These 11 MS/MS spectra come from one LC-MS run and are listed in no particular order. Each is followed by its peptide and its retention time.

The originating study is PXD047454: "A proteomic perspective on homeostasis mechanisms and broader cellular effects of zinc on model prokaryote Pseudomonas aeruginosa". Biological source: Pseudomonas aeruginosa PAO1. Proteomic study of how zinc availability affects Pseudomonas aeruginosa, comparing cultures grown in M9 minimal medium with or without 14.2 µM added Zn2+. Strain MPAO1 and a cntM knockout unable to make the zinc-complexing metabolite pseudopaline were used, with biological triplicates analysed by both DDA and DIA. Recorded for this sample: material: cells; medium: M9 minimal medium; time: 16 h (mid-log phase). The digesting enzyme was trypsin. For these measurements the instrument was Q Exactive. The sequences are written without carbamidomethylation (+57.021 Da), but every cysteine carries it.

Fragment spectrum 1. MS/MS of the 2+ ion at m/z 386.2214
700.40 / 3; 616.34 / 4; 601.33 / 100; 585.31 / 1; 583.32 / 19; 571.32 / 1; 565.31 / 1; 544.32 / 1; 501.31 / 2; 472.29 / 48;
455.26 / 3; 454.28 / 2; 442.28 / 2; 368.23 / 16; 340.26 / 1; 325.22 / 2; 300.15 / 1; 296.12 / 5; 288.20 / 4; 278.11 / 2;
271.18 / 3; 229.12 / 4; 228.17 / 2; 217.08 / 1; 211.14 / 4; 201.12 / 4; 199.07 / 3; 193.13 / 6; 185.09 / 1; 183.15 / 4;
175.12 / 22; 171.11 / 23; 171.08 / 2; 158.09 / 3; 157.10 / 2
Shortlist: {"AVESPLR": "99%"}
Explained peaks: 157.10: SP-CO internal, 158.09: y1-NH3, 171.11: b2, 175.12: y1, 183.15: PL-CO internal, 185.09: SP internal, 199.07: ES-H2O internal, 201.12: VE-CO internal, 211.14: PL internal, 217.08: ES internal, 229.12: VE internal, 271.18: y2-NH3, 288.20: y2, 300.15: b3, 368.23: y3-NH3, 454.28: y4-H2O, 455.26: y4-NH3, 472.29: y4, 583.32: y5-H2O, 601.33: y5, 700.40: y6
Eluted at 42.6 min

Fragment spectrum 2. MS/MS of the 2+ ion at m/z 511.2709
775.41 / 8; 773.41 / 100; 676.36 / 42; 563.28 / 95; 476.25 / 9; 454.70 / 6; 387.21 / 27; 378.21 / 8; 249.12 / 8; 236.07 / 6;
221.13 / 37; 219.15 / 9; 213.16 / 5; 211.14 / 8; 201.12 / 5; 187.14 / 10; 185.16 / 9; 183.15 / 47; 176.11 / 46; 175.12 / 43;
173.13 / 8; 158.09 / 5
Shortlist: {"FTPLSATER": "99%"}
Explained peaks: 158.09: y1-NH3, 173.13: LS-CO internal, 175.12: y1, 183.15: PL-CO internal, 201.12: LS internal, 211.14: PL internal, 221.13: a2, 249.12: b2, 378.21: y7-H2O²⁺, 387.21: y7²⁺, 476.25: y4, 563.28: y5, 676.36: y6, 773.41: y7
Eluted at 71.1 min

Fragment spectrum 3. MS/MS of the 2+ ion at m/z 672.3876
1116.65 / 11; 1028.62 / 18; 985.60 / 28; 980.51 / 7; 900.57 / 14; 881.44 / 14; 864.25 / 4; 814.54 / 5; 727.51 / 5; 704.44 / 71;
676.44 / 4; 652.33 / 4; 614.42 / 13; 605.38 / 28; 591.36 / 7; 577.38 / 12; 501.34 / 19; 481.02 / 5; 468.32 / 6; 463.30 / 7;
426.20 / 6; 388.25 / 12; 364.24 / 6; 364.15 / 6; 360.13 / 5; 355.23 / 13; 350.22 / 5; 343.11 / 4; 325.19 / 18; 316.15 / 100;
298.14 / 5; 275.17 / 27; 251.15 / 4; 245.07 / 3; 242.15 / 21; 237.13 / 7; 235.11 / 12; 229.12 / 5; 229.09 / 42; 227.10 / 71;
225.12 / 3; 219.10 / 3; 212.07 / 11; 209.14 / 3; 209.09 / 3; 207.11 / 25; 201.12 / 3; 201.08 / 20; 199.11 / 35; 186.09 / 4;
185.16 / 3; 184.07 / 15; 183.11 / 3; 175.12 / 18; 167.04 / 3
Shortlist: {"LQLIHVPVQPEA": "99%"}
Explained peaks: 201.08: y2-H2O, 219.10: y2, 225.12: b2-NH3, 242.15: b2, 298.14: y3-H2O, 316.15: y3, 325.19: PVQ internal, 350.22: IHV internal, 355.23: b3, 364.24: LIH internal, 426.20: y4-H2O, 463.30: LIHV internal, 468.32: b4, 577.38: a5, 605.38: b5, 704.44: b6, 900.57: b8, 1028.62: b9
Another precursor seems to contribute: NNMGNSLLLIGAK [z=2] - 229.09: b2, 275.17: y3, 360.13: b3, 388.25: y4, 501.34: y5, 614.42: y6, 727.51: y7, 814.54: y8, 985.60: y10, 1116.65: y11
Eluted at 131.1 min

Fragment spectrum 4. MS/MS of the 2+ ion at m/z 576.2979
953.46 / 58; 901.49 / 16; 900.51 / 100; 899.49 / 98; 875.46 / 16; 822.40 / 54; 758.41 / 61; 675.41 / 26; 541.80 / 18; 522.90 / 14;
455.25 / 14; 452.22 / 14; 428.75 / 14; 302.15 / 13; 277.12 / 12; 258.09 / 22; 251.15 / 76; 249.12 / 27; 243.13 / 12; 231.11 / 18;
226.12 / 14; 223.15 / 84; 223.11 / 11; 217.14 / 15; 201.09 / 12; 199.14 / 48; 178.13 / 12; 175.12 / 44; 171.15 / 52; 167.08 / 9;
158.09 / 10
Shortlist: {"VVMLEQNYR": "98%"}
Explained peaks: 158.09: y1-NH3, 171.15: a2, 175.12: y1, 199.14: b2, 452.22: y3, 822.40: y6, 953.46: y7
Eluted at 80.6 min

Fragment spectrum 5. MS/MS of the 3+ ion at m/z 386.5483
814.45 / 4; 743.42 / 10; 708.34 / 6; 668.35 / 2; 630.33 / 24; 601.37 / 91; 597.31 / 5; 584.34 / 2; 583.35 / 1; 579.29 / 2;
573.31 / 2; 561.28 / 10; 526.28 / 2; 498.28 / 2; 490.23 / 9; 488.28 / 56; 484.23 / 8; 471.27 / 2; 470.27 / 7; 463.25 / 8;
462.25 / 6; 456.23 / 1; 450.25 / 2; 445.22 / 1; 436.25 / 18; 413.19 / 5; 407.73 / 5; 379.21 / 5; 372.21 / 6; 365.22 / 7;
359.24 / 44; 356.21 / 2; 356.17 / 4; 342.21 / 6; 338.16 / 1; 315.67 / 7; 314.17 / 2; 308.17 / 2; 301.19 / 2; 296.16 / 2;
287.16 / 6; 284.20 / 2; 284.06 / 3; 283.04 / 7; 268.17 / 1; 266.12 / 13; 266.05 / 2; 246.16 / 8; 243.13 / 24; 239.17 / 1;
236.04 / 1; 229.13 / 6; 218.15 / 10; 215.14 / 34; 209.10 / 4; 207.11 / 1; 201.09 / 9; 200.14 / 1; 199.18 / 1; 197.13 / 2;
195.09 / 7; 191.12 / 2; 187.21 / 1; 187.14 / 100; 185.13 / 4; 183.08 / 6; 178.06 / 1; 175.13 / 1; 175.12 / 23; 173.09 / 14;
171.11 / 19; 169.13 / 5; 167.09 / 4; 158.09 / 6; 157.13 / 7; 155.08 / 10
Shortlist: {"TLEALGHAFAK": "99%"}
Explained peaks: 187.14: a2, 197.13: b2-H2O, 200.14: y2-H2O, 215.14: b2, 218.15: y2, 266.12: GHA internal, 287.16: y5²⁺, 296.16: LEA-H2O internal, 308.17: LGH internal, 314.17: LEA internal, 315.67: y6²⁺, 356.17: HAF internal, 365.22: y3, 372.21: y7²⁺, 379.21: ALGH internal, 407.73: y8²⁺, 413.19: GHAF internal, 436.25: y4, 463.25: y9-H2O²⁺, 573.31: y5, 630.33: y6, 743.42: y7, 814.45: y8
Eluted at 100.1 min

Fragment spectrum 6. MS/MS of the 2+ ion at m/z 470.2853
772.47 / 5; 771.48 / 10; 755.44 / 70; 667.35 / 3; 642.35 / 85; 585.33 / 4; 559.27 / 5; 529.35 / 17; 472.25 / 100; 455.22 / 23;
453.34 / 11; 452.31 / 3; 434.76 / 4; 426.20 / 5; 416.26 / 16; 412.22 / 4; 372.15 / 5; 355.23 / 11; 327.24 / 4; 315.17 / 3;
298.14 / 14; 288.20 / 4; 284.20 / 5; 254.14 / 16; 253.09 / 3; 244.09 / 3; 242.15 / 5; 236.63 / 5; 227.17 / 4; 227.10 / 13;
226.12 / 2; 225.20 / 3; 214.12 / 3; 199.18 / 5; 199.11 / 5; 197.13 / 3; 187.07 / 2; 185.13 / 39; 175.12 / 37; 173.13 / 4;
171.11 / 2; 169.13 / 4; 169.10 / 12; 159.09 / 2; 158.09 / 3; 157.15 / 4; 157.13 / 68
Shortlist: {"ALLGLPAER": "99%"}
Explained peaks: 157.13: a2, 158.09: y1-NH3, 171.11: LG internal, 175.12: y1, 185.13: b2, 199.18: LL-CO internal, 227.17: LL internal, 236.63: y4²⁺, 284.20: LLG internal, 327.24: a4, 355.23: b4, 434.76: y8²⁺, 455.22: y4-NH3, 472.25: y4, 585.33: y5, 642.35: y6, 755.44: y7
Another precursor seems to contribute: APELIALGR [z=2] - 169.10: b2, 298.14: b3, 416.26: y4, 529.35: y5, 771.48: y7
Eluted at 105.4 min

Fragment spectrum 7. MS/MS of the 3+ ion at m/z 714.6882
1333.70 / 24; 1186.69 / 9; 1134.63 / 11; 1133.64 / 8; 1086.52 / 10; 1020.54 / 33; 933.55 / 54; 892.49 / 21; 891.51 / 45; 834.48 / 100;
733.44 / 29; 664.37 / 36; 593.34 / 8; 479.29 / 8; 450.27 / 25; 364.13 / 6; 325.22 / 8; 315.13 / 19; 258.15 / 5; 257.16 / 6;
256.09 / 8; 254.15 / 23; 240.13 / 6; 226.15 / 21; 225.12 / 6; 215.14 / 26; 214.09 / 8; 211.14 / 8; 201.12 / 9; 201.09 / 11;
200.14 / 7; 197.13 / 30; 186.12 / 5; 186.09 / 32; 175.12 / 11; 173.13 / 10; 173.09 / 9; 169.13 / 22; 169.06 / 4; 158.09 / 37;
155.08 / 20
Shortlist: {"NAEFM(ox)SLAEIEGGIANFGKK": "99%"}
Explained peaks: 158.09: a2, 169.06: b2-NH3, 173.09: AE-CO internal, 173.13: SL-CO internal, 186.09: b2, 186.12: GK internal, 201.09: AE internal, 201.12: SL internal, 315.13: b3, 479.29: y4, 593.34: y5, 664.37: y6, 834.48: y8, 891.51: y9, 1020.54: y10, 1133.64: y11, 1134.63: y11+i, 1333.70: y13
Eluted at 180.8 min

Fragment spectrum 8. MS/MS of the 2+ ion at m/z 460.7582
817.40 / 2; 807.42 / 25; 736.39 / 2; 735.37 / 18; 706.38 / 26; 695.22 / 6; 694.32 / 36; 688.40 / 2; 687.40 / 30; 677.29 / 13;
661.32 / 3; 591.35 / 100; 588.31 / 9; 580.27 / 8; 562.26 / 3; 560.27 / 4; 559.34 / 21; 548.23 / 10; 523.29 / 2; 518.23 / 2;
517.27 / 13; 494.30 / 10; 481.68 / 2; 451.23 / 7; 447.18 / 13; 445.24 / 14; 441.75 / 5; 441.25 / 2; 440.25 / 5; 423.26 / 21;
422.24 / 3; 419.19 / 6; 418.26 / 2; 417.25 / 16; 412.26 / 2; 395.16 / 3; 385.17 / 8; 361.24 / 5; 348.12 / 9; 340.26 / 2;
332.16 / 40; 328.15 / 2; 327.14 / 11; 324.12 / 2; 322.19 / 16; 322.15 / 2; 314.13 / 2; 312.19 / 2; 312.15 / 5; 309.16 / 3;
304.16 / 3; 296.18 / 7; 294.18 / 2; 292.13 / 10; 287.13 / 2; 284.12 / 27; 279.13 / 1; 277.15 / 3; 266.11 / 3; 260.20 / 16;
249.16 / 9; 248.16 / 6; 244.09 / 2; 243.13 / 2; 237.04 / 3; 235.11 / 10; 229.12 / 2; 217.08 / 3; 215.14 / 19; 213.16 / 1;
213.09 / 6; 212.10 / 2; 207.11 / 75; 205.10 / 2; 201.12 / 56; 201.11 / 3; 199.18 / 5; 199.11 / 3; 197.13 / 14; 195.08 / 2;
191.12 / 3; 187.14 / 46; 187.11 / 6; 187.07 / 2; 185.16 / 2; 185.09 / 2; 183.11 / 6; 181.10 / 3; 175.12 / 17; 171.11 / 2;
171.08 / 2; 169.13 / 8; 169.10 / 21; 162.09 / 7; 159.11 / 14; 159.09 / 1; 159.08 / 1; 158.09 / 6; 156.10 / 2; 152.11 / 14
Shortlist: {"LTDPAYLK": "99%"}
Explained peaks: 187.14: a2, 197.13: b2-H2O, 215.14: b2, 260.20: y2, 284.12: DPA internal, 296.18: y5²⁺, 312.15: b3-H2O, 314.13: TDP internal, 332.16: PAY internal, 385.17: TDPA internal, 423.26: y3, 445.24: PAYL internal, 447.18: DPAY internal, 494.30: y4, 591.35: y5, 661.32: b6, 706.38: y6, 807.42: y7
Eluted at 71.2 min

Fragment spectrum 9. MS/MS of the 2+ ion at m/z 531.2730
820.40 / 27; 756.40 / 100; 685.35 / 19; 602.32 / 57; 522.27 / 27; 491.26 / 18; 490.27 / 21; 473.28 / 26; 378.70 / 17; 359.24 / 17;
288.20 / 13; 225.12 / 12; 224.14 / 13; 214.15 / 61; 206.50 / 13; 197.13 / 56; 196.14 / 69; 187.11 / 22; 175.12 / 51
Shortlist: {"QLAM(ox)ENALR": "99%"}
Explained peaks: 175.12: y1, 214.15: a2, 224.14: b2-H2O, 225.12: b2-NH3, 288.20: y2, 359.24: y3, 473.28: y4, 522.27: parent-H2O²⁺, 602.32: y5, 756.40: y7-CH4SO, 820.40: y7
Eluted at 46.9 min

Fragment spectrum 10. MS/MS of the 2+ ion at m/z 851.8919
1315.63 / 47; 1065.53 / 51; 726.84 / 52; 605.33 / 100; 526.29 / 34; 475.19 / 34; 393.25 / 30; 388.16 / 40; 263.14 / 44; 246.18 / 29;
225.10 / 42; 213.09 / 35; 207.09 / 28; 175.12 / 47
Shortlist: {"YSHSYMESLPDFVK": "99%"}
Explained peaks: 207.09: SH-H2O internal, 213.09: PD internal, 225.10: SH internal, 246.18: y2, 388.16: b3, 393.25: y3, 475.19: b4, 605.33: y5, 726.84: y12²⁺, 1065.53: y9, 1315.63: y11
Eluted at 138.2 min

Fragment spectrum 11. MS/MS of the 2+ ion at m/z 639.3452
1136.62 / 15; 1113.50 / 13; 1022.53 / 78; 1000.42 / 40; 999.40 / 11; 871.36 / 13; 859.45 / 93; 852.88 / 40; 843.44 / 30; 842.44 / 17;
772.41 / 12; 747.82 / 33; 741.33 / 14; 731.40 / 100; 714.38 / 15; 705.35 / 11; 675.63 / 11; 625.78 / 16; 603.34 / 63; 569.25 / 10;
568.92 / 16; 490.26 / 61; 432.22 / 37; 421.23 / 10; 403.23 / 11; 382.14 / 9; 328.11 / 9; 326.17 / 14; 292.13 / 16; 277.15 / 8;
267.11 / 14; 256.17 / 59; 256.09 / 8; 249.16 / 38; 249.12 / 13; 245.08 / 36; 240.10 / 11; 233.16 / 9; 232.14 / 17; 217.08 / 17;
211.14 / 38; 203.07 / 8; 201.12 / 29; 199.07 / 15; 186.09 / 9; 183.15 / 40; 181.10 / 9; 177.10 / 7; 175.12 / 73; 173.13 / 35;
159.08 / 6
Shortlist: {"AALYQQLSIDR": "99%"}
Explained peaks: 173.13: LS-CO internal, 175.12: y1, 201.12: LS internal, 249.16: LY-CO internal, 256.17: b3, 277.15: LY internal, 292.13: YQ internal, 403.23: y3, 421.23: y7-H2O²⁺, 490.26: y4, 603.34: y5, 714.38: y6-NH3, 731.40: y6, 842.44: y7-NH3, 859.45: y7, 1022.53: y8
Eluted at 112.5 min